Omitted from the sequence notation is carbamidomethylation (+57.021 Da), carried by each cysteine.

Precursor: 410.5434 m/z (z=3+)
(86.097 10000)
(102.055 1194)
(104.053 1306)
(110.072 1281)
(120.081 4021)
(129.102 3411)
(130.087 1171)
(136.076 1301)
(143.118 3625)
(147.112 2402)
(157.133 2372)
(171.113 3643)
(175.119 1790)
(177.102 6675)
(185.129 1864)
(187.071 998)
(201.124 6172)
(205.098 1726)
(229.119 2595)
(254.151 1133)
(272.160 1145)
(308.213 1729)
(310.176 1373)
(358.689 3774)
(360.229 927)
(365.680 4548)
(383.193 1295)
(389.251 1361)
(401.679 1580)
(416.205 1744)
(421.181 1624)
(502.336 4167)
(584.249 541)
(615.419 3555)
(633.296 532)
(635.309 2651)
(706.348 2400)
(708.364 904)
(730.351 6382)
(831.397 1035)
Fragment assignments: y1 +K 147.112 | y2 +Y 310.176 | y5 +GHE 633.296 | y6 +P 730.351 | y6²⁺ 365.680 | y7 +T 831.397 | y7²⁺ 416.205 | b2 +VE 229.119 | y1-H2O 129.102 | y1-NH3 130.087 | a2 201.124 | internal GLT-H2O 254.151 | internal GLT 272.160 | internal PGHE 421.181 | internal PGHEY 584.249 | Imm-L/I 86.097 | Imm-E 102.055 | Imm-H 110.072 | Imm-Y 136.076
Peptide matches:
- VEGLTPGHEYK (high, 99%)
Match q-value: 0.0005
Organism: Psylliodes chrysocephalus
Neutral mass: 1228.608 Da
Order taken from the database: V1-E2, G3-L4, G7-E9

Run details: Origin (species): Psylliodes chrysocephalus. Recorded for this sample: material: whole body, adult females (pool of 4). Protease used: trypsin. Instrument = Q Exactive; fragmentation = HCD.